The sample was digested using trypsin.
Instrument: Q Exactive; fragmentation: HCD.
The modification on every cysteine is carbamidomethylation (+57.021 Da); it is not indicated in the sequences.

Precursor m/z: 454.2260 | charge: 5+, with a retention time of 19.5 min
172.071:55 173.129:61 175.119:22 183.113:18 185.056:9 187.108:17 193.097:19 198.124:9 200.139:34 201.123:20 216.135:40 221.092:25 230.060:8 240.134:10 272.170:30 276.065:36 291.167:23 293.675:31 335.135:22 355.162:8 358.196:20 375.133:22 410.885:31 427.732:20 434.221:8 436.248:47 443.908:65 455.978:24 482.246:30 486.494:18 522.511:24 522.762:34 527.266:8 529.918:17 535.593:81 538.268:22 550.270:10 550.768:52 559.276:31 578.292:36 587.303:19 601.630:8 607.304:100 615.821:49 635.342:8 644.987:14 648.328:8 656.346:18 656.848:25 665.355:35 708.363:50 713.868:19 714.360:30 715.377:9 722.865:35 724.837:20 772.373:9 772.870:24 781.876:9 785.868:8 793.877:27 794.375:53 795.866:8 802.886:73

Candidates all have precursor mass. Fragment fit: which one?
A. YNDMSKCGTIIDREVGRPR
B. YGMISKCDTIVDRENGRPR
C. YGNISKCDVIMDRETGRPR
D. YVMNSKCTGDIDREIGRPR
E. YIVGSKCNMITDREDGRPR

C. Compare the matched b and y ions: 2 for A, 8 for B, 21 for C, 4 for D and 2 for E.

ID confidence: 0.99
Assigned peaks:
172.071,internal-GN
173.129,internal-IS-28
175.119,y1
183.113,internal-IS-18
193.097,a2
198.124,internal-SK-18
201.123,internal-IS
216.135,internal-SK
221.092,b2
272.170,y2
276.065,internal-CD
291.167,y7(3+)
293.675,y5(2+)
335.135,b3
358.196,y6(2+)
375.133,internal-CDV
410.885,y10(3+)
427.732,y7-17(2+)
436.248,y7(2+)
443.908,y11(3+)
482.246,y12(3+)
535.593,y13(3+)
550.270,y9-18(2+)
550.768,y9-17(2+)
559.276,y9(2+)
578.292,y14(3+)
607.304,y15(3+)
615.821,y10(2+)
644.987,y16(3+)
656.346,y11-18(2+)
656.848,y11-17(2+)
665.355,y11(2+)
713.868,y12-18(2+)
714.360,y12-17(2+)
715.377,y6
722.865,y12(2+)
793.877,y13-18(2+)
794.375,y13-17(2+)
802.886,y13(2+)